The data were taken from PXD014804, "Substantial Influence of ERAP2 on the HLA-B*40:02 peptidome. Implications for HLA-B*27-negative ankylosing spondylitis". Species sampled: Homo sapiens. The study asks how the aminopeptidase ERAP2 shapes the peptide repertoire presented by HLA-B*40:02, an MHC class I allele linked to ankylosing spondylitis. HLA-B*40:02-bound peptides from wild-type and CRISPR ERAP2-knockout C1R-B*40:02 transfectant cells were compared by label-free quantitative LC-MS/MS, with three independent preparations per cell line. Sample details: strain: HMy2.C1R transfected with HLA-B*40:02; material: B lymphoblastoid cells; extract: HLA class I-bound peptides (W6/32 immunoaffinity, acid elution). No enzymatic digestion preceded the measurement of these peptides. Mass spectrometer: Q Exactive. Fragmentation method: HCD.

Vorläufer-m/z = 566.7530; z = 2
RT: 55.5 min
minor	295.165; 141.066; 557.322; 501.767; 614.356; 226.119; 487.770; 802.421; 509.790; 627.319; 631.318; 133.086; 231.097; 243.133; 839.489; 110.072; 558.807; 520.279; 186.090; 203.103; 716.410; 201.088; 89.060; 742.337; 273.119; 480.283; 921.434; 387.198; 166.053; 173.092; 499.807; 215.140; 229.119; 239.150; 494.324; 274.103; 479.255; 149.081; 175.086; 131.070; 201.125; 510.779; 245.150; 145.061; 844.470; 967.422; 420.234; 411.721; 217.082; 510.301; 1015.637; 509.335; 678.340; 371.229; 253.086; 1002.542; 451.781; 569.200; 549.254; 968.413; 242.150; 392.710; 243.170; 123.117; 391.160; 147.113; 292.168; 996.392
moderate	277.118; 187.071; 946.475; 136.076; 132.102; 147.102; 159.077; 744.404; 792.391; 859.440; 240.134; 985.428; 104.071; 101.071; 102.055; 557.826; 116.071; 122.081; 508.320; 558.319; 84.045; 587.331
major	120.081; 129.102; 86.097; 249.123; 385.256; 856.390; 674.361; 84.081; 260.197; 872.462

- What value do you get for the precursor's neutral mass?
  1131.491 Da, the result of (m/z minus 1.00728) times 2.

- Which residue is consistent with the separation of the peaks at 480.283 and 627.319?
  The gap comes to 147.036. The residue that fits is methionine (M) with oxidation, residue mass 147.035.

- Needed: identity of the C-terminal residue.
  Leucine or isoleucine (L/I)

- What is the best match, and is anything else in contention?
  FENDM[+15.9949]GYKL (0.99)

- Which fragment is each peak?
  84.045 imm E-H2O, 84.081 imm K-NH3, 86.097 imm L/I, 102.055 imm E, 120.081 imm F, 132.102 y1, 136.076 imm Y, 243.170 y2-NH3, 249.123 a2, 260.197 y2, 277.118 b2, 391.160 b3, 480.283 y4, 627.319 y5, 742.337 y6, 792.391 y7-CH4SO, 856.390 y7, 921.434 y8-CH4SO, 967.422 y8-H2O, 968.413 y8-NH3, 985.428 y8

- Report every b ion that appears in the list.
  b2 and b3.

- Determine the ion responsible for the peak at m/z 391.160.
  The peak at m/z 391.160 comes from b3, that is, the first 3 residues (FEN), charge 1+.

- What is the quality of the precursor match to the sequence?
  Referenced to the computed m/z of 566.7526, the error is +0.7 ppm.